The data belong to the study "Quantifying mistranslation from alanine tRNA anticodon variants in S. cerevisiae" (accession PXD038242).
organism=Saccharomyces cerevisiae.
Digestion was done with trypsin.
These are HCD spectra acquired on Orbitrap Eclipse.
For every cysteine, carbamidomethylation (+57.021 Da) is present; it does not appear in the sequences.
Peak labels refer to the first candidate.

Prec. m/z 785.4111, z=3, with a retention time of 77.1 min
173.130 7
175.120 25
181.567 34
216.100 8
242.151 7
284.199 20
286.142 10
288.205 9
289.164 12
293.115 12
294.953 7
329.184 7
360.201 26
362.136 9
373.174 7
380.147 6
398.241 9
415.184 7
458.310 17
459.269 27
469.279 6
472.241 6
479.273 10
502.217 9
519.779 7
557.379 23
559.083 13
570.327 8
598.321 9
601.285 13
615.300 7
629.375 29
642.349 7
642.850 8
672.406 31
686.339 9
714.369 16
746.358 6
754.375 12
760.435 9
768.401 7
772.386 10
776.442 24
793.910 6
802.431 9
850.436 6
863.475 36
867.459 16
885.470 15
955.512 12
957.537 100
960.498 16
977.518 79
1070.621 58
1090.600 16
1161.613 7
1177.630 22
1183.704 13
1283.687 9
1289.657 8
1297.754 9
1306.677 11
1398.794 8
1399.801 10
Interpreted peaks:
y1 175.120
y2 289.164
y3 360.201
y4 459.269
y5 629.375
y6 776.442
y7 863.475
y8 977.518
y9 1090.600
y10 1177.630
y11 1306.677
b2 284.199
b3 398.241
b4 469.279
b5 598.321
b7 772.386
b8 885.470
y8-NH3 960.498
y11-NH3 1289.657
b7-H2O 754.375
b8-H2O 867.459
a5 570.327
internal YE 293.115
internal YES-H2O 362.136
internal YES 380.147
Peptide: LK[Acetyl]NAESSLYESLNSFK[Acetyl]VANR (confidence 0.90)
Modified residues: acetylation on K2 and acetylation on K16; Mass error: +8.5 ppm; Matched intensity: 46%; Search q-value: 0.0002